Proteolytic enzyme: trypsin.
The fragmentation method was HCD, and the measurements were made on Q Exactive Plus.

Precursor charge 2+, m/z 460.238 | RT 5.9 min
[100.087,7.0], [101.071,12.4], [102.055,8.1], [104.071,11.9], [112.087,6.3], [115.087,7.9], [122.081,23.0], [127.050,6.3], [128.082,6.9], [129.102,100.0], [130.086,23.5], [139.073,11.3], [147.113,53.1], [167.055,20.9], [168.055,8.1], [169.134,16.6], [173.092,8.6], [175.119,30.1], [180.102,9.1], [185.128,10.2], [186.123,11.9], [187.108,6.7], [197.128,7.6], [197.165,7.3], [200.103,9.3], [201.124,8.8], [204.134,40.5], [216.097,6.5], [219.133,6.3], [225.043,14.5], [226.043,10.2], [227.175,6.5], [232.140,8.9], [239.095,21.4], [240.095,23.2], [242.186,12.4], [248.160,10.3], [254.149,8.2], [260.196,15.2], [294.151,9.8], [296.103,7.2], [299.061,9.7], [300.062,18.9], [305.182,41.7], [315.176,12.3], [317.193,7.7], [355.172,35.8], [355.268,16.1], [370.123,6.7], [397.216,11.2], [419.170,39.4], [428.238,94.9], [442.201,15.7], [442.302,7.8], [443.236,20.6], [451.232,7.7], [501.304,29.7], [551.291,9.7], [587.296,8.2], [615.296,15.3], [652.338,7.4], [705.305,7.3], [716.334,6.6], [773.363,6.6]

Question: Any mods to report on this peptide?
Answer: Yes, specifically oxidation on M2.

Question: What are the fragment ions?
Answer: 147.113 = y1 | 204.134 = y2 | 305.182 = y3 | 501.304 = y5 | 419.170 = b3 | 615.296 = b5 | 716.334 = b6 | 773.363 = b7 | 129.102 = y1-H2O | 130.086 = y1-NH3 | 186.123 = y2-H2O | 187.108 = y2-NH3 | 355.172 = b3-CH4SO | 551.291 = b5-CH4SO | 652.338 = b6-CH4SO | 587.296 = a5 | 428.238 = precursor-CH4SO 2+ | 451.232 = precursor-H2O 2+ | 112.087 = imm(R-NH3)

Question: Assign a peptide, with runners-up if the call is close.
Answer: RM(+15.99)DPVTGK
Probability correct: 0.98

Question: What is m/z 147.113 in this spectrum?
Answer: It is y1 at m/z 147.113: the last residue (K), charge 1+.

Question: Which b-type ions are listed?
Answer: b3, b5, b6 and b7.

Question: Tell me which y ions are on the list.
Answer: y1, y2, y3 and y5.

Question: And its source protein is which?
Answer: adenylate kinase (Mp_1g29550, A0AAF6AVL1), residues 223 to 230 (shared; other genes: 1).